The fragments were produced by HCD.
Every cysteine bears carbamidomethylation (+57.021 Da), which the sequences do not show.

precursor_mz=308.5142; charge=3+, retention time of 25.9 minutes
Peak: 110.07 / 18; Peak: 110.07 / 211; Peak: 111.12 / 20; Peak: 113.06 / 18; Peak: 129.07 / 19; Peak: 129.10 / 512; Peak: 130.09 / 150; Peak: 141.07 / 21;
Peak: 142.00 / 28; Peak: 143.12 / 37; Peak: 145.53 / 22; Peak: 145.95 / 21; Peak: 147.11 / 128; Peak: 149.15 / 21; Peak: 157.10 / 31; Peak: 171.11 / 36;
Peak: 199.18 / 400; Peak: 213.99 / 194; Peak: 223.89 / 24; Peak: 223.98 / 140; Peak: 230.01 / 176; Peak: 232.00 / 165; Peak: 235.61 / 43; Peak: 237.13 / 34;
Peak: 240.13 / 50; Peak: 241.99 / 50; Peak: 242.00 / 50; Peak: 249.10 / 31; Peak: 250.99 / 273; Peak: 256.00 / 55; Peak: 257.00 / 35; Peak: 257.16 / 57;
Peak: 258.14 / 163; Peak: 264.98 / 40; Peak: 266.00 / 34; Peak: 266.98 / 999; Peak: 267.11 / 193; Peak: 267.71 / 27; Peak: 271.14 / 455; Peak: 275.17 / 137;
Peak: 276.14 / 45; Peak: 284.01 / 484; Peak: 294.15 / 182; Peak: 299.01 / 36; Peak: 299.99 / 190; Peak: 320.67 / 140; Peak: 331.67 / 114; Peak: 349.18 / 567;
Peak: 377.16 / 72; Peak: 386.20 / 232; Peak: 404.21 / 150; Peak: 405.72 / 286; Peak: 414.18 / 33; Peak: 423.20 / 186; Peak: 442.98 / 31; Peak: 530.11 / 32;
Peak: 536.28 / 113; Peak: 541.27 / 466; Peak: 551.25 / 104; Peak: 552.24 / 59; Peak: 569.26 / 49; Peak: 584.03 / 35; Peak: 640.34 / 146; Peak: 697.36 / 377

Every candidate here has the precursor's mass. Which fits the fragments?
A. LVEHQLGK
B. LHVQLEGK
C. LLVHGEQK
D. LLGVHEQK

LLGVHEQK, labeled D.

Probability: 99%
Peak assignments:
imm. H	110.07
y1-H2O	129.10
y1-NH3	130.09
int LG-CO	143.12
y1	147.11
int GV	157.10
int LG	171.11
a2	199.18
int VH	237.13
int HE-H2O	249.10
y2-H2O	257.16
y2-NH3	258.14
int HE	267.11
y4++	271.14
y2	275.17
int GVH	294.15
y5++	320.67
y6++	349.18
y3-H2O	386.20
y3	404.21
y7++	405.72
int GVHE	423.20
y4	541.27
y5	640.34
y6	697.36